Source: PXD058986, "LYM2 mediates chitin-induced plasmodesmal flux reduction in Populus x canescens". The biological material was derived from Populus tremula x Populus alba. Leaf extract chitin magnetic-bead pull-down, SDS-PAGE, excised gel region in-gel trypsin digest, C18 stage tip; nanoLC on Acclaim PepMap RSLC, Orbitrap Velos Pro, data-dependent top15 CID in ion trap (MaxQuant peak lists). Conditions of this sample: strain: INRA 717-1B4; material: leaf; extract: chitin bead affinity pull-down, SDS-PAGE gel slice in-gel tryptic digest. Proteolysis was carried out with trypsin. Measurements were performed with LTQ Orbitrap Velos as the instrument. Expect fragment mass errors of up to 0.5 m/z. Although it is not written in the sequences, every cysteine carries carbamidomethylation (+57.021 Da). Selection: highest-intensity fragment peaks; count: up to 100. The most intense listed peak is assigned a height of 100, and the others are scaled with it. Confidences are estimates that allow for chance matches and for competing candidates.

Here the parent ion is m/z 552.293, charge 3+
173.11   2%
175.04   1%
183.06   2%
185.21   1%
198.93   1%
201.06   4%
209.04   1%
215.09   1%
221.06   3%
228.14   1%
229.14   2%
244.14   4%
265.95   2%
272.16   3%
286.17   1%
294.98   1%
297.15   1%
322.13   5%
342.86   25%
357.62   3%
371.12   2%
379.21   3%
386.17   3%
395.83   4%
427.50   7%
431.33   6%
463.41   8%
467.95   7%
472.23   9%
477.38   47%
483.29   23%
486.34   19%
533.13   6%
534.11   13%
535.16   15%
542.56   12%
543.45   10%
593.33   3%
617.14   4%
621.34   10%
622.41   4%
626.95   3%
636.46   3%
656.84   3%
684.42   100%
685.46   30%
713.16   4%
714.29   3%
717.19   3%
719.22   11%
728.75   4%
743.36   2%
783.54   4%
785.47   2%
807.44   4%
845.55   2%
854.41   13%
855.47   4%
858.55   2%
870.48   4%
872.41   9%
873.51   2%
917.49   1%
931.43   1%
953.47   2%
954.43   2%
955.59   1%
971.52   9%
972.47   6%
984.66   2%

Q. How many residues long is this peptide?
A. 16 residues in total.

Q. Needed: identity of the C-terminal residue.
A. K = lysine.

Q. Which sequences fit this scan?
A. AEAASQINSVPITEPK (very strong)

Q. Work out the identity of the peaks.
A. 183.06 (b2-H2O), 201.06 (b2), 272.16 (b3), 342.86 (y6²⁺), 477.38 (b10-H2O²⁺), 486.34 (b10²⁺), 535.16 (b11²⁺), 656.84 (y12²⁺), 684.42 (y6), 685.46 (y6 iso1), 719.22 (y14-H2O²⁺ or y14-NH3²⁺), 854.41 (b9-H2O), 855.47 (b9-H2O iso1), 870.48 (y8), 872.41 (b9), 873.51 (b9 iso1), 971.52 (b10), 972.47 (b10 iso1), 984.66 (y9)

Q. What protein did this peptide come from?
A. Uncharacterized protein (D5086_005058, A0ACC4CUB8), residues 390 to 405; the same sequence is also encoded elsewhere (other genes: 1).